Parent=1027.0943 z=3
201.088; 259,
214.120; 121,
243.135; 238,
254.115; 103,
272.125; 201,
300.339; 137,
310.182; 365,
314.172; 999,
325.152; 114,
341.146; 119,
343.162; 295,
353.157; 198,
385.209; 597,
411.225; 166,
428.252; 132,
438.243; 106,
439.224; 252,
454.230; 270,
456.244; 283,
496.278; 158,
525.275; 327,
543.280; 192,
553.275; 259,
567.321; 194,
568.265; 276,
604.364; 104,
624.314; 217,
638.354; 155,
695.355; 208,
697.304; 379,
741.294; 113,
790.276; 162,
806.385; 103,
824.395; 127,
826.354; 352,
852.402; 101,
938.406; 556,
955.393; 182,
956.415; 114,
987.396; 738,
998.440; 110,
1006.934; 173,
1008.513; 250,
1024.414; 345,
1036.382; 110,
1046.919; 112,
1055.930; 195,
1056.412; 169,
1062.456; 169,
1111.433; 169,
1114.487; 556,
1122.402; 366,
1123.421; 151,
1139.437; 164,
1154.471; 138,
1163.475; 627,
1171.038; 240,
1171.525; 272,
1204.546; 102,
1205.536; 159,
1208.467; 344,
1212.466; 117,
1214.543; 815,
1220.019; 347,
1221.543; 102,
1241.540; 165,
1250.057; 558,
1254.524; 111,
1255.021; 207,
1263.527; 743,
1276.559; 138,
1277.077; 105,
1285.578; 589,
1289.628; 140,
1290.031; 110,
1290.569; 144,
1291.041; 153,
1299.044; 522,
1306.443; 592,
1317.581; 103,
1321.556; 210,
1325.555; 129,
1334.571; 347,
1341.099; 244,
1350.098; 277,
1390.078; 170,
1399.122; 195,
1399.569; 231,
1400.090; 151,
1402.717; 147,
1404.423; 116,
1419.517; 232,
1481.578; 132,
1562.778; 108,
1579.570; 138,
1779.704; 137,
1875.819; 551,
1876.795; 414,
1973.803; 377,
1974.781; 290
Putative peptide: ALEAASLSQHPPSLC[+57.0215]IS[+79.9663]DS[+79.9663]EEEEEER[+6.0201], 98%
Molecular formula: C113[13C]6H191N33O56P2S | Precursor error: +3.3 ppm | Explained intensity: 51% | Bond coverage: 18 of 25 | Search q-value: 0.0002 | Protein: Ribosomal RNA-processing protein 8 (RRP8, O43159) | Position in protein: 46-71 | Stretches of unproven order: A1-E3, S8-H10, P12-S13, S17-D18, E25-R26
Marked peaks: y2 +ER[+6.0201] 310.18 | y3 +E 439.22 | y4 +E 568.27 | y5 +E 697.30 | y6 +E 826.35 | y7 +E 955.39 | y8 +S[+79.9663] 1122.40 | y10 +S[+79.9663]D 1404.42 | y16 2+ 1036.38 | y19 2+ +SQH 1212.47 | b3 +ALE 314.17 | b4 +A 385.21 | b5 +A 456.24 | b6 +S 543.28 | b10 1008.51 | b11 2+ +P 553.28 | b13 +PS 1289.63 | b14 +L 1402.72 | b15 +C[+57.0215] 1562.78 | y8-H3PO4 1024.41 | y9-H3PO4 1139.44 | y10-H3PO4 1306.44 | y11-H3PO4 1419.52 | y12-H3PO4 1579.57 | y12-H3PO4 2+ 790.28 | y14-H3PO4 1779.70 | y16-H3PO4 1973.80 | y16-H3PO4 2+ 987.40 | y17-H3PO4 2+ 1055.93 | y19-H3PO4 2+ 1163.48 | y20-H3PO4 2+ 1220.02 | y21-H3PO4 2+ 1263.53 | y22-H3PO4 2+ 1299.04 | y23-H3PO4 2+ 1334.57 | b5-H2O 438.24 | b6-H2O 525.28 | b7-H2O 638.35 | a5 428.25 | internal EA 201.09 | internal LE 243.14 | internal EAA-H2O 254.12 | internal EAA 272.13 | internal SQH 353.16

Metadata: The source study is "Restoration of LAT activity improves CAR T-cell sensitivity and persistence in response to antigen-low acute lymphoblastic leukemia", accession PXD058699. The sample was sourced from Homo sapiens. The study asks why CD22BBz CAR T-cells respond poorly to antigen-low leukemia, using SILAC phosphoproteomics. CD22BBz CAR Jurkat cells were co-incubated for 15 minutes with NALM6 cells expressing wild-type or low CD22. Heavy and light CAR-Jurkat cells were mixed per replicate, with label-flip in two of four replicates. Recorded for this sample: strain: Jurkat (CD22BBz CAR clone) co-incubated with NALM6; material: cells; time: 15 min co-incubation; extract: phosphopeptides (TiO2 and Fe-NTA enrichment); fraction: high pH fraction 11. Proteins were proteolysed with trypsin. Fragmentation by HCD; spectra measured on Q Exactive HF-X.